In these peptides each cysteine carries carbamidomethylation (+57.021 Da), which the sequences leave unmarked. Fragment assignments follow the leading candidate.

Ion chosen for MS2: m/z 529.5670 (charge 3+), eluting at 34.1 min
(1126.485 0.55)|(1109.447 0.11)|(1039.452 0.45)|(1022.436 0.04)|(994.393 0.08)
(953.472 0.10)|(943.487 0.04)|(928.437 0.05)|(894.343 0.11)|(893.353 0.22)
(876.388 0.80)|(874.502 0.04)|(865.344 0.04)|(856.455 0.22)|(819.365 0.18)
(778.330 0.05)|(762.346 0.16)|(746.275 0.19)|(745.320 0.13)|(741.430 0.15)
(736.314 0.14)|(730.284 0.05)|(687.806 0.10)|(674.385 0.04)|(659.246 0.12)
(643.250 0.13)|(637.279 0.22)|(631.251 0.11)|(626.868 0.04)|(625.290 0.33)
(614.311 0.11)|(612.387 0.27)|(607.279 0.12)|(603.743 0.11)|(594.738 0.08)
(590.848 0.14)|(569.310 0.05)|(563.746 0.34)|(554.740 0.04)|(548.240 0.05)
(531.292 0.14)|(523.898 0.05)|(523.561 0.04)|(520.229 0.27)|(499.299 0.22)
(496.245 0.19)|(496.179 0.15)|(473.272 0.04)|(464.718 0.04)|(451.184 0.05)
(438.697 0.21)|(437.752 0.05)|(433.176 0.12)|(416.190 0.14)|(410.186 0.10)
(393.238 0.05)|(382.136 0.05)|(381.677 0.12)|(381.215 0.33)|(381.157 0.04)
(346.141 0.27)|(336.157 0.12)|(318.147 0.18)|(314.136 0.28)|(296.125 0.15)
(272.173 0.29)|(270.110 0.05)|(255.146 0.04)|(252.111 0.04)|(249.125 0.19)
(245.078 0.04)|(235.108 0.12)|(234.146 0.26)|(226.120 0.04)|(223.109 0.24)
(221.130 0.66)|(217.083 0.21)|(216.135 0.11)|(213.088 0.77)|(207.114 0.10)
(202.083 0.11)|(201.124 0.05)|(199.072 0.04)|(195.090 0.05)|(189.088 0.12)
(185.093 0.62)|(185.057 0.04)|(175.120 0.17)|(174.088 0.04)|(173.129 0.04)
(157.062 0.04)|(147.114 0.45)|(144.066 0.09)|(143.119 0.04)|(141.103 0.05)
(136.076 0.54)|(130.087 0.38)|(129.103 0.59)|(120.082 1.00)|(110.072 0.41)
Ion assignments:
147.114 y1 +K
234.146 y2 +S
381.215 y3 +F
496.245 y4 +D
625.290 y5 +E
762.346 y6 +H
381.677 y6^2
819.365 y7 +G
410.186 y7^2
876.388 y8 +G
438.697 y8^2
1039.452 y9 +Y
520.229 y9^2
1126.485 y10 +S
563.746 y10^2
637.279 y11^2 +F
687.806 y12^2 +T
745.320 y13^2 +D
213.088 b2 +PD
314.136 b3 +T
548.240 b5 +FS
603.743 b11^2
129.103 y1-H2O
130.087 y1-NH3
216.135 y2-H2O
607.279 y5-H2O
1022.436 y9-NH3
554.740 y10-H2O^2
736.314 y13-H2O^2
296.125 b3-H2O
594.738 b11-H2O^2
185.093 a2
523.561 p-H2O^3
189.088 internal DT-CO
195.090 internal GH
199.072 internal DT-H2O
207.114 internal FS-CO
217.083 internal DT
221.130 internal TF-CO
235.108 internal FS
245.078 internal ED
249.125 internal TF
252.111 internal GGH
318.147 internal TFS-H2O
336.157 internal TFS
382.136 internal HED
451.184 internal DTFS
110.072 immonium H
120.082 immonium F
136.076 immonium Y
523.898 p-H2O^3 iso1
Match: PDTFSYGGHEDFSK
P(correct): 0.99
Modifications: none | Precursor error: +6.7 ppm | Cleavages seen: 13 of 13 | From protein: N-acetylaspartylglutamate synthase A (RIMKLA, Q8IXN7) | Stretches of unproven order: none

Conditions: Sample organism: Homo sapiens. Spectra were acquired by HCD fragmentation.